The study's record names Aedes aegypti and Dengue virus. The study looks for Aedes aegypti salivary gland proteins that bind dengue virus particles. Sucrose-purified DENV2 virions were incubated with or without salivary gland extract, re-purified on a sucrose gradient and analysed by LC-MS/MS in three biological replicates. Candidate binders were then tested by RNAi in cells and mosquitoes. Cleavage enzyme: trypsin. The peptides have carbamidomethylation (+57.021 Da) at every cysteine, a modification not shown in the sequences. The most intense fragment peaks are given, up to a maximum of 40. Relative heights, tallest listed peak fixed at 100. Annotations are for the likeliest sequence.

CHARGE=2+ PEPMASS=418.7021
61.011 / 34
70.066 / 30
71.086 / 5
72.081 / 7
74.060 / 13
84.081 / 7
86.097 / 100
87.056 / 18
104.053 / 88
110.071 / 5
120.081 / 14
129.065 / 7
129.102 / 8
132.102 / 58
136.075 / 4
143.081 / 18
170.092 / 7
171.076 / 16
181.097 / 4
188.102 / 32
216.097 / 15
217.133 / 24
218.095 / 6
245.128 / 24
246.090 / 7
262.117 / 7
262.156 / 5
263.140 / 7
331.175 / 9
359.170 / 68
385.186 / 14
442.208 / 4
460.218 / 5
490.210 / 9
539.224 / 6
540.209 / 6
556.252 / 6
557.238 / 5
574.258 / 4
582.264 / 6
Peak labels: 132.102: y(1) | 263.140: y(2) | 216.097: b(2) | 460.218: b(4) | 574.258: b(5) | 442.208: b(4)-H2O | 556.252: b(5)-H2O | 557.238: b(5)-NH3 | 87.056: a(1) | 188.102: a(2) | 217.133: int. PF-CO | 218.095: int. NM-CO | 245.128: int. PF | 246.090: int. NM | 262.117: int. FN | 359.170: int. PFN | 490.210: int. PFNM | 70.066: imm P | 74.060: imm T | 86.097: imm L/I | 104.053: imm M | 120.081: imm F
Peptide call: NTPFNML [probable, 90%]
PTMs: none
Calculated monoisotopic mass: 835.3898 Da
Share of listed intensity explained: 76%
Bond coverage: 4 of 6
Observed mass: 835.390 Da